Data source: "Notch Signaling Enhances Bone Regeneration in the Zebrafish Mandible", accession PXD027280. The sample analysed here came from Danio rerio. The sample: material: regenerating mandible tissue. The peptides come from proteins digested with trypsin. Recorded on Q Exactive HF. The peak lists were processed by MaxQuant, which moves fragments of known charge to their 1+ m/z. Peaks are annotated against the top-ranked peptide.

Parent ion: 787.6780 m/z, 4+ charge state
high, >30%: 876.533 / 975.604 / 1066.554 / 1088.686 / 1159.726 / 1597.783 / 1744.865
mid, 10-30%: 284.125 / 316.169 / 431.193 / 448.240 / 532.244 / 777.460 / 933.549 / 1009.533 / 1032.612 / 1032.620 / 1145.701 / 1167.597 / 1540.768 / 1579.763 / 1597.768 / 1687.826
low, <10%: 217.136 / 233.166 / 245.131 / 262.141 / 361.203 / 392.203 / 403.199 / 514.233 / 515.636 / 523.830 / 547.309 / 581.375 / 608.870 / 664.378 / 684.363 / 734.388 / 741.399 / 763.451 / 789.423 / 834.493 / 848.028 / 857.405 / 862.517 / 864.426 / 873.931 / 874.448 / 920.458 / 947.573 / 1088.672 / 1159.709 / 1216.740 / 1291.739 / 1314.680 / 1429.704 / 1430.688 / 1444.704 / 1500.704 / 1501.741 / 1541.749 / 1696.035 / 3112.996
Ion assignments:
m/z 975.604: b(9)
m/z 1066.554: y(9)
m/z 1597.783: y(14)
m/z 876.533: b(8)
m/z 1159.726: b(11)
m/z 1088.686: b(10)
m/z 1744.865: y(15)
m/z 284.125: int PAD
m/z 1167.597: y(10)
m/z 431.193: int FPAD
m/z 777.460: b(7)
m/z 1579.763: y(14)-H2O
m/z 532.244: int PADFT
m/z 316.169: int IAM
m/z 448.240: y(4)
m/z 1429.704: y(12)
m/z 245.131: int ML
m/z 664.378: b(6)
m/z 217.136: int ML-CO
m/z 547.309: y(5)
m/z 262.141: y(2)
m/z 1314.680: y(11)
m/z 864.426: y(15)-NH3^2+
m/z 741.399: y(6)
m/z 392.203: int MLF
m/z 920.458: y(16)-H2O^2+
m/z 361.203: y(3)
Proposed sequence: ILSHNVIVVIAMLFPADFTPEVH[+57.0215]VSVDK (0.65) / ILSHNVIVVIAMLFPADFTPE[+57.0215]VHVSVDK (0.10)
Measured neutral mass: 3146.683 Da